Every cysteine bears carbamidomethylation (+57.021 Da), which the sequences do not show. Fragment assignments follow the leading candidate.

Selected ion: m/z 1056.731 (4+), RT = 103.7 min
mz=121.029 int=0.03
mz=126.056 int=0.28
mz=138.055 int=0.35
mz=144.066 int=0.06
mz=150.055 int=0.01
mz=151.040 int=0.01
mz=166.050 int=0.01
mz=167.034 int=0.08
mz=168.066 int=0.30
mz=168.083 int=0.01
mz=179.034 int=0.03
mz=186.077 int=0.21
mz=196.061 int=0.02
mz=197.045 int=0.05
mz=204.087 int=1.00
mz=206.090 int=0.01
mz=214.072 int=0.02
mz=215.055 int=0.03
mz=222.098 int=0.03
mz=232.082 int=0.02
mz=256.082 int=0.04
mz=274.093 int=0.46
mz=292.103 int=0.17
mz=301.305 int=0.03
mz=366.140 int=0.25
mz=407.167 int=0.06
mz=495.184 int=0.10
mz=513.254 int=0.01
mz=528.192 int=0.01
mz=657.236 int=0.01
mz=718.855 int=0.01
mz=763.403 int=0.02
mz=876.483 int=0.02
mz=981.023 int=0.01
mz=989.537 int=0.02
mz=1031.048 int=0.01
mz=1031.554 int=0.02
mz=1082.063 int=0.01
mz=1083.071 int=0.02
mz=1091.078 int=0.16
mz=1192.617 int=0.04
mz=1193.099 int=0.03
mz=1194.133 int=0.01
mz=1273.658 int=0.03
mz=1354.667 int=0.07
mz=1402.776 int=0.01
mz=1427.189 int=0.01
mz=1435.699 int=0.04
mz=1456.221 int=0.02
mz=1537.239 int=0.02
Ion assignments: HexNAc oxonium (204.087), NeuAc-H2O oxonium (274.093), HexNAc fragment oxonium (138.055), HexNAc-2H2O oxonium (168.066), HexHexNAc oxonium (366.140), HexNAc-H2O oxonium (186.077), NeuAc oxonium (292.103), Y1++ (1091.078), Y4++ (1354.667), HexNAc fragment oxonium (144.066), Y2++ (1192.617), Y5++ (1435.699), Y3++ (1273.658), y_6 (763.403), Y0++ (989.537), y_7 (876.483), HexHexNAcNeuAc oxonium (657.236), y_4 (513.254), Hex2HexNAc oxonium (528.192), y_12 (1402.776)
Peptide: NSFNISNLLVLHLSHNR, glycosylated (about 2246 Da of glycan, composition uncertain), probable
Neutral mass: 4222.895 Da

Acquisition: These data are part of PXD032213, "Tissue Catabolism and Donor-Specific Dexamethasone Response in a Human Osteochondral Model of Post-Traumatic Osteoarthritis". Species of origin: Homo sapiens. The sample: material: articular cartilage; clinical group: normal (Collins grade 0-1); treatment: no treatment; time: 21 days culture; medium: low-glucose phenol red-free DMEM. Protease for the digest: trypsin. Instrument = Q Exactive HF-X; fragmentation = HCD.